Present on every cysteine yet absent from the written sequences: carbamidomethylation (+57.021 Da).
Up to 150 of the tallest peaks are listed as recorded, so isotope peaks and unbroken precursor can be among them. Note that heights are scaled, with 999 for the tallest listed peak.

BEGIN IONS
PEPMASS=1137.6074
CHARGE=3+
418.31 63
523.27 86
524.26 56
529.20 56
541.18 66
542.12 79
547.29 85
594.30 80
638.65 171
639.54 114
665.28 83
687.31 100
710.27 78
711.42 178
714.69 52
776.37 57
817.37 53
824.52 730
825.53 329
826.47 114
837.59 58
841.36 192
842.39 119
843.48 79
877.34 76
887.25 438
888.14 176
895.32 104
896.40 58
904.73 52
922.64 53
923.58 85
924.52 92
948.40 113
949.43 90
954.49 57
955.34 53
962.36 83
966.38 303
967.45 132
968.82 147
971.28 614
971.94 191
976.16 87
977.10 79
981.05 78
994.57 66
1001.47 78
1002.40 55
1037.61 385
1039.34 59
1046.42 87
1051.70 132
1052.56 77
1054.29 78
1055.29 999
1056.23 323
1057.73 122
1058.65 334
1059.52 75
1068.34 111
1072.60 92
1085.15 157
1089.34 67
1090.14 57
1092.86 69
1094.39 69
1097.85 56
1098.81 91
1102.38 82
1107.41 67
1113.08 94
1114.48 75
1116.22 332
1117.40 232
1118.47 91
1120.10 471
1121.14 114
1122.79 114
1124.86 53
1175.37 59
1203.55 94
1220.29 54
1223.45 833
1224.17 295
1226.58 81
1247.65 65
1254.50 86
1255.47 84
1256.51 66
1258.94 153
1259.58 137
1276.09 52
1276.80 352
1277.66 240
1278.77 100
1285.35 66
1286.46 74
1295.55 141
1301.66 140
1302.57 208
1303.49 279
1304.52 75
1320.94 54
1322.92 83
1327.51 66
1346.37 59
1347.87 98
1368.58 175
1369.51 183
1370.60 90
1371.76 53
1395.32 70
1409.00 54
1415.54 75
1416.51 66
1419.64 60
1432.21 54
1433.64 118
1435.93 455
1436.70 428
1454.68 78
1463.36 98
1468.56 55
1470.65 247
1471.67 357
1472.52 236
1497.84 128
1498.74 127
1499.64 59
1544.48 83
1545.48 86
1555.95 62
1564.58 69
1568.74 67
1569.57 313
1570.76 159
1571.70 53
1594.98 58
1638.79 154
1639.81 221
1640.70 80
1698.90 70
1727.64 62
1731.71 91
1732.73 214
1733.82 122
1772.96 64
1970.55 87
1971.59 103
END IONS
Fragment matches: 541.18 b6, 824.52 y7, 825.53 y7 M+1, 877.34 b9-H2O, 887.25 y17++, 895.32 b9, 896.40 b9 M+1, 922.64 y18++, 923.58 y8, 948.40 b10-H2O, 966.38 b10, 967.45 b10 M+1, 971.28 y19++, 994.57 y9, 1051.70 y10, 1052.56 y10 M+1, 1055.29 y21++, 1068.34 b23++, 1116.22 b24++, 1203.55 a13, 1223.45 y25++, 1258.94 y26++, 1276.80 y12, 1277.66 y12 M+1, 1302.57 b14, 1322.92 y27++, 1347.87 y13, 1435.93 y29++, 1470.65 b16, 1471.67 y30++, 1638.79 b18, 1772.96 y17
Sequence: ETAPAAPEQAPAPAPAPAPQAEAPQGAVPLNLVLR (0.90)
Modified residues: none
Elemental formula: C152H244N42O47
Monoisotopic mass: 3409.7994 Da
Precursor error: +0.3 ppm
Protein: non-specific serine/threonine protein kinase (CGI_10014547, K1Q719)
Position in protein: 432-466
Species: Magallana gigas
Observed mass: 3409.800 Da
Residues the ladder does not order: E1-A5, P7-E8, P11-A14, P15-A16, P19-E22, P29-R35

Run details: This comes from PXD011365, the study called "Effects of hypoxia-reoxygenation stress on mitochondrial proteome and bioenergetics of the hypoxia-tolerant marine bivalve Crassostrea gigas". The sample derives from Magallana gigas. The sample was digested using trypsin. Fragment m/z values are accurate only to about 0.5.